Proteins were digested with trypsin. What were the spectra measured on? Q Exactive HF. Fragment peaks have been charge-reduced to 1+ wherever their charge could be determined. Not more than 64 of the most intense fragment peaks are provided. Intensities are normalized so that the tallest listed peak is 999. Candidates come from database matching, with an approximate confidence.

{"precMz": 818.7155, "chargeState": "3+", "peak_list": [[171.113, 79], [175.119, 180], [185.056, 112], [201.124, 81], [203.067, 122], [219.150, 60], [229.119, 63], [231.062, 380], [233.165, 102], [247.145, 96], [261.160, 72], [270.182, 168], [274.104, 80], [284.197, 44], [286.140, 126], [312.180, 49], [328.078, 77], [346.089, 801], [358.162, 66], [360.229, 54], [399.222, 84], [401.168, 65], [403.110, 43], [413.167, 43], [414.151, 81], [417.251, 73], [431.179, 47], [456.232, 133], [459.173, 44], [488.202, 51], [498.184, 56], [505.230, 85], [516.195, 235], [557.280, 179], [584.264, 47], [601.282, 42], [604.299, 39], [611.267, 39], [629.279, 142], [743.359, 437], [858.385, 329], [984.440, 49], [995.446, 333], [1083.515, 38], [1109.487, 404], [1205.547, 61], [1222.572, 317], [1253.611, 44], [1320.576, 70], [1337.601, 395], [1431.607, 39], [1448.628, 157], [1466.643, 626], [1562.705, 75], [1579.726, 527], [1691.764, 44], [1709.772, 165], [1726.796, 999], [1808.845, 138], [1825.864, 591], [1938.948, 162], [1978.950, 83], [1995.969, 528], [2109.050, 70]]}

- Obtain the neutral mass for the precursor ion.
  It is 2453.125 Da, since (m/z − 1.00728) × 3 gives that value.

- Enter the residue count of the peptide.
  Length: 21 residues.

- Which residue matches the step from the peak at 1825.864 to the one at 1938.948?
  The step is 113.084; leucine or isoleucine (L/I) has residue mass 113.084 and matches it.

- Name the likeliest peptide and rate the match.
  1) DDDLGLVFIEDLNHDWTGSHR | 99%

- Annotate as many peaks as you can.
  175.119 (y1), 312.180 (y2), 456.232 (y4), 557.280 (y5), 743.359 (y6), 858.385 (y7), 995.446 (y8), 1109.487 (y9), 1222.572 (y10), 1337.601 (y11), 1466.643 (y12), 1579.726 (y13), 1726.796 (y14), 1825.864 (y15), 1938.948 (y16), 1995.969 (y17), 2109.050 (y18), 231.062 (b2), 346.089 (b3), 459.173 (b4), 516.195 (b5), 629.279 (b6), 1205.547 (y10-NH3), 1320.576 (y11-NH3), 1448.628 (y12-H2O), 1562.705 (y13-NH3), 1709.772 (y14-NH3), 1808.845 (y15-NH3), 1978.950 (y17-NH3), 328.078 (b3-H2O), 498.184 (b5-H2O), 611.267 (b6-H2O), 203.067 (a2), 431.179 (a4), 488.202 (a5), 601.282 (a6), 171.113 (int(LG)), 201.124 (int(DL-CO)), 219.150 (int(VF-CO)), 229.119 (int(DL)), 233.165 (int(FI-CO)), 247.145 (int(VF)), 261.160 (int(FI)), 270.182 (int(GLV)), 284.197 (int(LGL)), 286.140 (int(DLG)), 358.162 (int(IED)), 360.229 (int(LVF)), 399.222 (int(DLGL)), 401.168 (int(DDLG)), 417.251 (int(GLVF)), 505.230 (int(FIED))

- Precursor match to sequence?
  The calculated value is m/z 818.7155, and the resulting error is 0.0 ppm.